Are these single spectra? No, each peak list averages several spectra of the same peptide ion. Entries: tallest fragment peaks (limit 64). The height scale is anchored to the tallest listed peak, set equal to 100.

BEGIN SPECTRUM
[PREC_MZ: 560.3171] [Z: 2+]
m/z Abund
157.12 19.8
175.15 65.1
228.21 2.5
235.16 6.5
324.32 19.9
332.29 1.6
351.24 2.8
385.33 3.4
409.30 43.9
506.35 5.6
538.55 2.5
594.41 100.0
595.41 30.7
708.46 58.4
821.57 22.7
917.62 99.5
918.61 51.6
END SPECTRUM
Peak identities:
y3	409.30
y5	594.41
y8	917.62
y1-H2O	157.12
y4-NH3	506.35
a4	385.33
y1 or a2	175.15
y5 M+1	595.41
y8 M+1	918.61
Ranked matches:
* TTPLLANPHR | 90%
Mods: none; Formula: C49H82N16O14; Calculated mass: 1118.6196 Da; Bonds covered: 3 of 9

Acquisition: The sample under study is from Zea mays. The technique used to fragment the peptides was HCD. Expect fragment mass errors of up to 0.5 m/z.